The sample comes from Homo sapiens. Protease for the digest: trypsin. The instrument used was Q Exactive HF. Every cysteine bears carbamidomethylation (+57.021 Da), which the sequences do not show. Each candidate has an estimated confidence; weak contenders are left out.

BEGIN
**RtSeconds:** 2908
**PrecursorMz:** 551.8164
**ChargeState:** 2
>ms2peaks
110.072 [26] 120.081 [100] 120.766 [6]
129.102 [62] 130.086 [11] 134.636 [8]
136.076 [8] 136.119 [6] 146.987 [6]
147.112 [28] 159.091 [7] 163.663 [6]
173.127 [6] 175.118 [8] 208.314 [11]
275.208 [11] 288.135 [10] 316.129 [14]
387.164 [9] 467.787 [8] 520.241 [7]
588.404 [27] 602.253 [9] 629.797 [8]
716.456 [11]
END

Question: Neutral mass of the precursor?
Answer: Take the m/z, subtract 1.00728, multiply what remains by 2, and you get 1101.618 Da.

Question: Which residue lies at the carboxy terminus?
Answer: Lysine, symbol K.

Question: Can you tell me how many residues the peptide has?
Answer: Number of residues: 10.

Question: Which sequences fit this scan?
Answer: [-17.0265]-QGFAQSLLKK - 99%

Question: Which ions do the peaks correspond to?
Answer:
120.08 → imm. F
129.10 → y1-18
130.09 → y1-17
147.11 → y1
275.21 → y2
288.14 → a3
316.13 → b3
387.16 → b4
467.79 → y8^2+
588.40 → y5
602.25 → b6
716.46 → y6

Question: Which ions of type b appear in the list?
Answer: b3, b4 and b6.

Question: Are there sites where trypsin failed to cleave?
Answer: No cut occurred after K9, so the count is 1.

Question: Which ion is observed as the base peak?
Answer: That's imm. F at m/z 120.081, in other words the immonium ion of phenylalanine.